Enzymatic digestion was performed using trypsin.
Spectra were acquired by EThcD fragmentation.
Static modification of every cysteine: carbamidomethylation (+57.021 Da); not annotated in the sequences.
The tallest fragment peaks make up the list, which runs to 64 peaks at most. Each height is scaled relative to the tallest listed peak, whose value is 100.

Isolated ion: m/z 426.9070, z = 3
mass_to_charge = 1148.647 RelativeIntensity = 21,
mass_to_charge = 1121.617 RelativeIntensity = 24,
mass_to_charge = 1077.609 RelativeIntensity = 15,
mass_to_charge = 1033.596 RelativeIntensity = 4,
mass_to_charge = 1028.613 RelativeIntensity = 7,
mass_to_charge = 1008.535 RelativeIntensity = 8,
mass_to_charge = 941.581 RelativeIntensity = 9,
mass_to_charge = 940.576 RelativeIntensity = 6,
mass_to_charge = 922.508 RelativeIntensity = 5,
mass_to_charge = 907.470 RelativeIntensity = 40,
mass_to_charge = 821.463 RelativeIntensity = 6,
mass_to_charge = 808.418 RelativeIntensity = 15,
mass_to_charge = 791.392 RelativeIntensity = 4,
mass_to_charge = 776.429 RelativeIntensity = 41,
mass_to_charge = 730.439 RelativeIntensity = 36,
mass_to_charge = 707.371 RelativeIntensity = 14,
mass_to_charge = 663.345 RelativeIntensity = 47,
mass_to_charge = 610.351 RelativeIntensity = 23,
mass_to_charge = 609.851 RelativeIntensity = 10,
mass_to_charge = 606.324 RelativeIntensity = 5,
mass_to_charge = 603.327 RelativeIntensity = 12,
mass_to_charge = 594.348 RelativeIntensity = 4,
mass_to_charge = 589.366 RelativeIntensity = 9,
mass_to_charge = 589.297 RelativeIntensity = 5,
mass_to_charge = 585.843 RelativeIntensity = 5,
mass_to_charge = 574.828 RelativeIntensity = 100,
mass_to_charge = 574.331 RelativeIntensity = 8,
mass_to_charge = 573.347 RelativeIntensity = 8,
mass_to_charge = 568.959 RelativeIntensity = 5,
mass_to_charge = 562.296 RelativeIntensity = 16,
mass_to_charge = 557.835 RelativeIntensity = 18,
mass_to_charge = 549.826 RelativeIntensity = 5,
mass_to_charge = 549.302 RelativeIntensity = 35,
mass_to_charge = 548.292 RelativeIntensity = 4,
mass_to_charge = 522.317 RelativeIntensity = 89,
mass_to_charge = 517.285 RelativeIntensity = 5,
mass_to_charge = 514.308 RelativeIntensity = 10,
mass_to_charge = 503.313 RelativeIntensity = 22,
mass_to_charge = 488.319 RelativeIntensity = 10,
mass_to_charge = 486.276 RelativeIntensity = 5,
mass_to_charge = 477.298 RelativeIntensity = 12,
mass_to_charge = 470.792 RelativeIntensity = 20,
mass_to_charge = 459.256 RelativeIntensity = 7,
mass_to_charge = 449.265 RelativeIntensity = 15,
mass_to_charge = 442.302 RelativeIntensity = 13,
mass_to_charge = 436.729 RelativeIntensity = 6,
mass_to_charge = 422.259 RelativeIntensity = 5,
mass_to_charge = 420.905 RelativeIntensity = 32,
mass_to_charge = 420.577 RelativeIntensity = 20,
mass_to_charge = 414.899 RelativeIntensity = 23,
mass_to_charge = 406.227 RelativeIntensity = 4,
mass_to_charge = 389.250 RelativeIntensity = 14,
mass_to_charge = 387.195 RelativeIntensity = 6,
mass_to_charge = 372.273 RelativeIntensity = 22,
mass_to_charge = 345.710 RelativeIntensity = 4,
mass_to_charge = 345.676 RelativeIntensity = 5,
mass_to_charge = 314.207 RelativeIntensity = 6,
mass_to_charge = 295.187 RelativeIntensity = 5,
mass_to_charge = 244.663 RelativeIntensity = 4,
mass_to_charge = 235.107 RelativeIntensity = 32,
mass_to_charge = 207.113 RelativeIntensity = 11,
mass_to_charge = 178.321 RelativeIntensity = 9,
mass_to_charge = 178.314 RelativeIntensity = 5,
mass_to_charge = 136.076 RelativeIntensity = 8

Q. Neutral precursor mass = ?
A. The value is 1277.699 Da, the product of (m/z − 1.00728) and 3.

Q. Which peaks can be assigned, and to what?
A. y3 = 389.250, y4 = 488.319, y4(2+) = 244.663, y5 = 589.366, y5(2+) = 295.187, y6(2+) = 345.710, z5 = 573.347, z7 = 821.463, z8 = 922.508, z10(2+) = 574.331, b5 = 589.297, b6(2+) = 345.676, b7 = 791.392, c4 = 459.256, c5 = 606.324, c6 = 707.371, c7 = 808.418, c9 = 1008.535, c10 = 1121.617, b7-H2O(2+) = 387.195, b8-H2O(2+) = 436.729, precursor-H2O(3+) = 420.905, internal VTL = 314.207

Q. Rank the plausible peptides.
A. DKPTFTTVTLR - 0.99